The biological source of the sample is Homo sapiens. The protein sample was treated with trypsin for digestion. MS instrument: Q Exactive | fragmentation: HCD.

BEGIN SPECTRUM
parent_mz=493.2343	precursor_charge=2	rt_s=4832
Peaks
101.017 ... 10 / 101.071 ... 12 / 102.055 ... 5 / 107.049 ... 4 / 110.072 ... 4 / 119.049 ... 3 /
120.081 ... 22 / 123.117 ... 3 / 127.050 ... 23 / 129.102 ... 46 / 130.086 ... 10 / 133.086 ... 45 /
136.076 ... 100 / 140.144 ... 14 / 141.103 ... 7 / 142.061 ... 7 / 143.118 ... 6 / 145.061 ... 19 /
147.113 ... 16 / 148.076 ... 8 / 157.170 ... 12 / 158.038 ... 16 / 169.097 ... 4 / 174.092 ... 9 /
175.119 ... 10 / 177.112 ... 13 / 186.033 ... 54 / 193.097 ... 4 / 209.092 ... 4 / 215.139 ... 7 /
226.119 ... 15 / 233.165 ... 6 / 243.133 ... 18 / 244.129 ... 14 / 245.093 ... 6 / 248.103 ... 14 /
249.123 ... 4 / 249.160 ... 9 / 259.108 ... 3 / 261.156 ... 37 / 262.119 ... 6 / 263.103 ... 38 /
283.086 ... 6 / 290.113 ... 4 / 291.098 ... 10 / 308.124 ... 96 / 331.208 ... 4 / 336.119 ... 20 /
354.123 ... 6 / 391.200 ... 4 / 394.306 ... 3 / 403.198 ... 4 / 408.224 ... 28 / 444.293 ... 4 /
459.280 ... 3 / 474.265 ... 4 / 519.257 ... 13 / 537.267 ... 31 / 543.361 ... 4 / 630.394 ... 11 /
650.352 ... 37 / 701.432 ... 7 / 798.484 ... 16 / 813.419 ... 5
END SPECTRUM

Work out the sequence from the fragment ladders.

In neutral form, the 2+ precursor at m/z 493.2343 has a mass of 984.454 Da.

The y ladder begins at 19.018 (water plus a proton) and is read from the C-terminus:
y1 147.113: +128.095 = K
y2 261.156: +114.043 = N
y3 408.224: +147.068 = F
y4 537.267: +129.043 = E
y5 650.352: +113.085 = L/I
y6 813.419: +163.067 = Y
The gap from the last y ion to the whole peptide (MH+) is 172.04, which corresponds to D with the terminal +57.02

The peptide in the match is [Carbamidomethyl]-DYIEFNK, at 984.455 Da by calculation. Caveat: nothing in these steps tells L from I.

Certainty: very likely, 85%
Identified fragments: 136.076 -> immonium Y, 308.124 -> a2, 129.102 -> y1-H2O, 261.156 -> y2, 650.352 -> y5, 537.267 -> y4, 408.224 -> y3, 120.081 -> immonium F, 336.119 -> b2, 145.061 -> a1, 243.133 -> internal-IE, 147.113 -> y1, 244.129 -> y2-NH3, 519.257 -> y4-H2O, 130.086 -> y1-NH3, 215.139 -> internal-IE-CO, 262.119 -> internal-FN, 102.055 -> immonium E, 813.419 -> y6, 391.200 -> y3-NH3